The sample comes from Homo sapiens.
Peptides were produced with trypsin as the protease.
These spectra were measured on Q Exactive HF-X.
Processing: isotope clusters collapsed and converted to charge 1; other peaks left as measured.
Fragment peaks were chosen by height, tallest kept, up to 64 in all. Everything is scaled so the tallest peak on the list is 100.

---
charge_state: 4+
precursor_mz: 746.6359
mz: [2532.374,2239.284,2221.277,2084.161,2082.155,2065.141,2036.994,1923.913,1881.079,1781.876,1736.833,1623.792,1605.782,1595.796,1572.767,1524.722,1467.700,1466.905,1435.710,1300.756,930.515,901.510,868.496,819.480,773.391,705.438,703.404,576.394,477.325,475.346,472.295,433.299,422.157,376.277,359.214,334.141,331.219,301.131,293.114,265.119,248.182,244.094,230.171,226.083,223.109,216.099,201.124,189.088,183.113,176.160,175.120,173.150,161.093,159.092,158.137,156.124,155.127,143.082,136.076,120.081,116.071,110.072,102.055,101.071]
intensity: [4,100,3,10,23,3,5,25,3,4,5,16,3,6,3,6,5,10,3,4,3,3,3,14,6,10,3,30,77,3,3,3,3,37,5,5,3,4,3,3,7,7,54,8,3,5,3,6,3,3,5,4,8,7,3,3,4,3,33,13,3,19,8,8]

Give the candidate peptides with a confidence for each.
TSYEEFTHK[TMT6plex]DGVWNLQNEVTK[TMT6plex]
Estimated confidence: very high, 99%

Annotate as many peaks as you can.
Q immonium	101.071
E immonium	102.055
H immonium	110.072
F immonium	120.081
Y immonium	136.076
W immonium	159.092
a2	161.093
internal-VT-H2O	183.113
b2	189.088
internal-VT	201.124
internal-NE-CO	216.099
internal-NE-H2O	226.083
whole tag	230.171
internal-NE	244.094
internal-YE-CO	265.119
internal-YE	293.114
internal-WN	301.131
b3-H2O	334.141
y1	376.277
internal-YEE	422.157
y2	477.325
y3	576.394
y4	705.438
y5	819.480
y6-NH3	930.515
b10	1467.700
b11	1524.722
a12	1595.796
b12-H2O	1605.782
b12	1623.792
b14	1923.913
b15	2036.994

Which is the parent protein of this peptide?
Pre-mRNA-processing-splicing factor 8 (PRPF8, Q6P2Q9), residues 1202 to 1222.

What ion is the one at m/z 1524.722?
The ion at m/z 1524.722 is b11, corresponding to the first 11 residues (TSYEEFTHKDG), charge 1+.

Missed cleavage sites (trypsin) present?
The enzyme failed to cut after K9, giving a count of 1.